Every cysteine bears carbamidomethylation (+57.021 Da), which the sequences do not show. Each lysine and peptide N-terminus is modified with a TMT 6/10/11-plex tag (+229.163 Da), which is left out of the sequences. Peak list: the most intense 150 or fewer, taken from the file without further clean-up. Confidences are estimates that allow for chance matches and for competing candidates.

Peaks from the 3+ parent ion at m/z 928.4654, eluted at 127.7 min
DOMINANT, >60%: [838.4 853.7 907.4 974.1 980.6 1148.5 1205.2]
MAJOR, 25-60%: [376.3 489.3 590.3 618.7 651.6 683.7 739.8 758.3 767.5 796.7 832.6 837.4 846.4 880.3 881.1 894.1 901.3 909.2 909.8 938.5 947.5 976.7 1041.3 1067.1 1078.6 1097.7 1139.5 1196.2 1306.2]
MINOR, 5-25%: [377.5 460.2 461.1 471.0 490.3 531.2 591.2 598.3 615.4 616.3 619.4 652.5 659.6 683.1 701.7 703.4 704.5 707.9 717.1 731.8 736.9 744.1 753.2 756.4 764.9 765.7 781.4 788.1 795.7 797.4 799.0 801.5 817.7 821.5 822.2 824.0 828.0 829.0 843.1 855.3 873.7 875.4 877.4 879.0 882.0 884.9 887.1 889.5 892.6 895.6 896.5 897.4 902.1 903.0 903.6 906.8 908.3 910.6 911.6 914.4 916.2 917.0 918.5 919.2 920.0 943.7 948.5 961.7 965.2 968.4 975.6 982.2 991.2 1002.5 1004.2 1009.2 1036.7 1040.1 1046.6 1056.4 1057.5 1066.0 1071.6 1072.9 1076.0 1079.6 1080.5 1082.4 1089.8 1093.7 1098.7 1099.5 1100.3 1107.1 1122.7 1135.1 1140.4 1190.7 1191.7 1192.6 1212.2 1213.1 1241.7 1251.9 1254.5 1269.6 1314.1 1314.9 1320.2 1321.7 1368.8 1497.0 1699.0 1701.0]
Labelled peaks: y1 at 376.3 | y2 at 489.3 | y3 at 590.3 | y4 at 703.4 | y5 at 832.6 | y6 at 947.5 | y7 at 1078.6 | y8 at 1191.7 | y12²⁺ at 843.1 | y15²⁺ at 1009.2 | b4 at 767.5 | b7 at 1099.5 | b8²⁺ at 618.7 | b9²⁺ at 683.7 | b10²⁺ at 739.8 | b11²⁺ at 796.7 | b12²⁺ at 853.7 | b13²⁺ at 919.2 | b14²⁺ at 976.7 | b15²⁺ at 1041.3 | b16²⁺ at 1097.7 | y1 iso1 at 377.5 | y2 iso1 at 490.3 | y3 iso1 at 591.2 | y7 iso1 at 1079.6 | b7 iso1 at 1100.3 | y8 iso1 at 1192.6
Top candidate: DQFM[Oxidation]CTAHEINLMDELTLK
Confidence: near certain, 99%
Error: -0.1 ppm; Taxon: Paratrimastix pyriformis; Order not fixed by the main ion series: D1-M4, C5-A7

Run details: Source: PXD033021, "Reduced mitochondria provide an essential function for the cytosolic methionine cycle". The sample was sourced from Paratrimastix pyriformis. Experimental condition: material: cells; tmt channels: differential centrifugation subcellular fractions (LOPIT). Protein digestion was performed with trypsin. Fragmentation was carried out by CID, with Orbitrap Fusion as the instrument. The fragment scans are low resolution (about ±0.5 m/z).